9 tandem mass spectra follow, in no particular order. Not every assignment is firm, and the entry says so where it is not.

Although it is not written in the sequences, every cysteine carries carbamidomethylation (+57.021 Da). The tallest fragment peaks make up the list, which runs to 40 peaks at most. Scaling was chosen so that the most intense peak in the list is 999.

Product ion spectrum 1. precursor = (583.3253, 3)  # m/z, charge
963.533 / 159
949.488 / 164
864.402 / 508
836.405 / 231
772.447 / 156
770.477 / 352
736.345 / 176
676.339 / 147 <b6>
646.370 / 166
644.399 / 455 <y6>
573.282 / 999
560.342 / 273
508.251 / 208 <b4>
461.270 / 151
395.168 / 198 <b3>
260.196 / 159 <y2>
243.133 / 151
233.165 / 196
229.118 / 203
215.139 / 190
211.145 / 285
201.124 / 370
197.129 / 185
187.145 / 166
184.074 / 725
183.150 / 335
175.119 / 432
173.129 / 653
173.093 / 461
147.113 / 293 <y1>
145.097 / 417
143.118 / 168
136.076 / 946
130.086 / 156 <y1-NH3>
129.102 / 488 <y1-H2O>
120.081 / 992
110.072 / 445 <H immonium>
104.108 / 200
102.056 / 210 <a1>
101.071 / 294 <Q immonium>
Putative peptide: EQHLPAIESVPSLSLK
Confidence: fairly high
Mods: none
Backbone bonds with an ion: 6 of 15
Likely interfering peptide: RMAVDYQIPLVTNVK/3 at m/z 582.99, with 461.270 (y4) | 560.342 (y5) | 573.282 (b5) | 736.345 (b6) | 770.477 (y7) | 864.402 (b7)

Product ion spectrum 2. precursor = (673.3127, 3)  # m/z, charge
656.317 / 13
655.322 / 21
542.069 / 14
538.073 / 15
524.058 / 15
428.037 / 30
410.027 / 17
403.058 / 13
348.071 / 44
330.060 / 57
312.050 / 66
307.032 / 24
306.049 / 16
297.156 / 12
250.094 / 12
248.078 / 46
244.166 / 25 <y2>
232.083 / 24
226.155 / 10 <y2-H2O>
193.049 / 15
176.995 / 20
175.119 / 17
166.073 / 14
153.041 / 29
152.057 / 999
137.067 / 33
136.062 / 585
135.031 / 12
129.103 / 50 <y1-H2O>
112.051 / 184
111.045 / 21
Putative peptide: KSDVSEAAT(+79.97)PSSKKPT(+79.97)PK
Confidence: very low
Next best: KS(+79.97)DVSEAATPSSKKPT(+79.97)PK (very low); KS(+79.97)DVSEAAT(+79.97)PSSKKPTPK (very low); KSDVSEAATPSS(+79.97)KKPT(+79.97)PK (very low)
The doubt is over which residue is modified.

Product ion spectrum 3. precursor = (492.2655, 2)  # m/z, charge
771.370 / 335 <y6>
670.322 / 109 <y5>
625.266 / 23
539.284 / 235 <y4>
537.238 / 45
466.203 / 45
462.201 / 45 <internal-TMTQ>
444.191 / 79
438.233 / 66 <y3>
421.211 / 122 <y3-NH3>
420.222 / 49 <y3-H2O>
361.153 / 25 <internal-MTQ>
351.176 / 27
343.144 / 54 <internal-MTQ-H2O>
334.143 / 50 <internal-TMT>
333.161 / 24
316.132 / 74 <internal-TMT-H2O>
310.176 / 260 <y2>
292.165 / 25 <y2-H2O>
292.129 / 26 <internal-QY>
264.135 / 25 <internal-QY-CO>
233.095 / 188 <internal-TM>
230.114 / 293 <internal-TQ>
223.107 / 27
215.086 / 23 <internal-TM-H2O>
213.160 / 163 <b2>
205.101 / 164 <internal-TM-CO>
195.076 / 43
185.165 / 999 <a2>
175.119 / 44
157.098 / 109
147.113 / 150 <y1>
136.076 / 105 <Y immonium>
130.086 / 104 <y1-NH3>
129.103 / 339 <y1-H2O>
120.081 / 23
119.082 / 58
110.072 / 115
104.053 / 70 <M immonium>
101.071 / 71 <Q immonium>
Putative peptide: LVTMTQYK
Confidence: high
Mods: none
Backbone bonds with an ion: 6 of 7

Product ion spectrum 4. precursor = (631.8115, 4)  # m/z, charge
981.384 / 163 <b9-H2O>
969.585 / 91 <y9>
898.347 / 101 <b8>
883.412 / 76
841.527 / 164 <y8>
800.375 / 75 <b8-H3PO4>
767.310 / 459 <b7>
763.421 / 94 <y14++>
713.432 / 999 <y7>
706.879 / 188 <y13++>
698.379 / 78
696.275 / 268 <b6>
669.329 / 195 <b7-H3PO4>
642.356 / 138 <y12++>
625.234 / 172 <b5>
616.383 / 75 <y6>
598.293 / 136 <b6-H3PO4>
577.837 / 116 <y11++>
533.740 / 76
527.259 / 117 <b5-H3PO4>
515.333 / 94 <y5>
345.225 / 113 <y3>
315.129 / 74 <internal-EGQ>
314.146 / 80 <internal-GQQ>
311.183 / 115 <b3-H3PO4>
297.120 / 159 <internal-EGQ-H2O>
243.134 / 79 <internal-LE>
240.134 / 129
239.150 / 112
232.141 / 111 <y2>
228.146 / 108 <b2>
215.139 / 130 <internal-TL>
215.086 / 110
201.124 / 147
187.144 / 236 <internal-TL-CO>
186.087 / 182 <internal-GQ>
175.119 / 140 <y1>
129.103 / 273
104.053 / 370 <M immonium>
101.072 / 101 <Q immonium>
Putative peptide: RAT(+79.97)TDAAMTLEEGQQKPTGILGR
Confidence: medium
Next best: RATT(+79.97)DAAMTLEEGQQKPTGILGR (very low)
The doubt is over which residue is modified.

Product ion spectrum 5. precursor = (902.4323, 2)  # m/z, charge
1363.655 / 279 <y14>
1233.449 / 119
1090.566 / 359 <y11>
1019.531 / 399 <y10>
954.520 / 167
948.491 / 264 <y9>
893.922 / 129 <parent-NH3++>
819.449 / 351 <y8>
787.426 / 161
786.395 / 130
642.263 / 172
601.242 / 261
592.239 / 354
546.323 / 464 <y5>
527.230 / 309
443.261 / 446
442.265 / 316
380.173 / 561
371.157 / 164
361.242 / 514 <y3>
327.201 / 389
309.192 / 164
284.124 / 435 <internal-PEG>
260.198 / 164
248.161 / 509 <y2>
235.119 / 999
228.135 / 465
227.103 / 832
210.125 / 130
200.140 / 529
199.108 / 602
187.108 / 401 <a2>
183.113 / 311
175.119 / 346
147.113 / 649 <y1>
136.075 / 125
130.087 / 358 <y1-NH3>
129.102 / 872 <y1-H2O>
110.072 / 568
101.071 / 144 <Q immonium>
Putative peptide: DVPEGSEAAESSVGQITK
Confidence: high
Mods: none
Backbone bonds with an ion: 9 of 17

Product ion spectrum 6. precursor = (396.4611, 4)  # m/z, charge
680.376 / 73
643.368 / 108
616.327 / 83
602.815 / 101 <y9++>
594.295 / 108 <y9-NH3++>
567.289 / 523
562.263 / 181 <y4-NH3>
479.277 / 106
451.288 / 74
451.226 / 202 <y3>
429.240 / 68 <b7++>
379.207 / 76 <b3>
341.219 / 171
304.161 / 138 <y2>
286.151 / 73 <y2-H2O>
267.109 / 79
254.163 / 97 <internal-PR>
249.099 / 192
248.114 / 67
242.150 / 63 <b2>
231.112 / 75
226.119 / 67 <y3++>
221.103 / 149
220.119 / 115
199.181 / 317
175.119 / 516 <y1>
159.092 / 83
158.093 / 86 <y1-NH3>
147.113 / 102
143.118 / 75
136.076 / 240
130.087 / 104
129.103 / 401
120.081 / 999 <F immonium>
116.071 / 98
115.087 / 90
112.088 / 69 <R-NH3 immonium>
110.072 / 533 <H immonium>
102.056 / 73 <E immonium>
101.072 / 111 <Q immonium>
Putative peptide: IQHPRPQFQFER
Confidence: high
Mods: none
Backbone bonds with an ion: 6 of 11

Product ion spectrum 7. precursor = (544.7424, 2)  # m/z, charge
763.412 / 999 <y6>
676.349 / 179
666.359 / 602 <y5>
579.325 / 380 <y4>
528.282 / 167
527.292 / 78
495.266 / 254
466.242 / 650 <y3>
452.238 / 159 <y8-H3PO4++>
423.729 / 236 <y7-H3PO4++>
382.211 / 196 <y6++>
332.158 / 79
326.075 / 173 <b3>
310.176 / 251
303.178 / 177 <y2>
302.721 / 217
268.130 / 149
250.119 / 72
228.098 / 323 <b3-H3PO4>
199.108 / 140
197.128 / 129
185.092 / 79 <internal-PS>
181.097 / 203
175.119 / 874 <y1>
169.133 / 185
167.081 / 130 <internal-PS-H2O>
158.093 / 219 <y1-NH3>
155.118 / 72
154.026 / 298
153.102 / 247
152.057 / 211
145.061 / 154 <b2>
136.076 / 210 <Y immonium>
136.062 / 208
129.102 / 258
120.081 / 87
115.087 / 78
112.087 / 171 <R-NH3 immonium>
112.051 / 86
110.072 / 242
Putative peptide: SGT(+79.97)PSLYQR
Confidence: high
Mods: phosphorylation on T3
Backbone bonds with an ion: 7 of 8

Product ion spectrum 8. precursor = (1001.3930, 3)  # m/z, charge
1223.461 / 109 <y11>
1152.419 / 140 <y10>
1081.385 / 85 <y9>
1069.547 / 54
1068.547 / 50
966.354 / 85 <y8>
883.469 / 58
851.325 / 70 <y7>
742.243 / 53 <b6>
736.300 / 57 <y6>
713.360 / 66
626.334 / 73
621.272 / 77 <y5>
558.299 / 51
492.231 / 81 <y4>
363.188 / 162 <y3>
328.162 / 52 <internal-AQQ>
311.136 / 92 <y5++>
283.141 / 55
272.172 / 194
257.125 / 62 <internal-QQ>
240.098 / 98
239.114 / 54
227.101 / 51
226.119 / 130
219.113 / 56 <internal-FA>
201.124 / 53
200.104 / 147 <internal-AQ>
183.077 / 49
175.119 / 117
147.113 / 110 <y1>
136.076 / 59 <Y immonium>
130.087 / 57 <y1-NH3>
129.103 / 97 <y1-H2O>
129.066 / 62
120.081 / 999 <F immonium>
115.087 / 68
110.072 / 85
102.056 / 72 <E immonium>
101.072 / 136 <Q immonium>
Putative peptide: YPS(+79.97)AENLESSFFAQQAADDDDEESEK
Confidence: medium
Next best: YPSAENLES(+79.97)SFFAQQAADDDDEESEK (very low); YPSAENLESS(+79.97)FFAQQAADDDDEESEK (very low)
The doubt is over which residue is modified.

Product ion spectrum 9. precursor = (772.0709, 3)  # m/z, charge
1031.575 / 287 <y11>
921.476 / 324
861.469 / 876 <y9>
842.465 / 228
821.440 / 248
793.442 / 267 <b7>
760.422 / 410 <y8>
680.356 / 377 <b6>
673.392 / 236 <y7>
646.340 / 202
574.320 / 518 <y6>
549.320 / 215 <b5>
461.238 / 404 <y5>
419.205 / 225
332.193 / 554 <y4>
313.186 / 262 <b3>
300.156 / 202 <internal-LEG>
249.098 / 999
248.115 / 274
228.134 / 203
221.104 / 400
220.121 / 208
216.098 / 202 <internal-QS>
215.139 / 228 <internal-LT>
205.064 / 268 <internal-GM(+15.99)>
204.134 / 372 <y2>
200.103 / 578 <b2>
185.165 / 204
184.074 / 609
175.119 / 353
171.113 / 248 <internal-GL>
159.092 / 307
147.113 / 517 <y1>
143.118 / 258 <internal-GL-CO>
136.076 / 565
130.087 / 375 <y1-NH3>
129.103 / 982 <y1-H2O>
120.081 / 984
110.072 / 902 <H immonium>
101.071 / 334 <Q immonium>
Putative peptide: AQLVHMLQSAGM(+15.99)GLTSVLEGAGK
Confidence: high
Mods: oxidation on M12
Backbone bonds with an ion: 14 of 22

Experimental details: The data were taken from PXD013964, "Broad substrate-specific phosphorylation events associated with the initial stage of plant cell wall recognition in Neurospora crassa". Sample species: Neurospora crassa. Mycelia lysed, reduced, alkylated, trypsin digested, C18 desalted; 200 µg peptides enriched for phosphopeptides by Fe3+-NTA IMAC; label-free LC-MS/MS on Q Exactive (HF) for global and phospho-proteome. Digested with trypsin.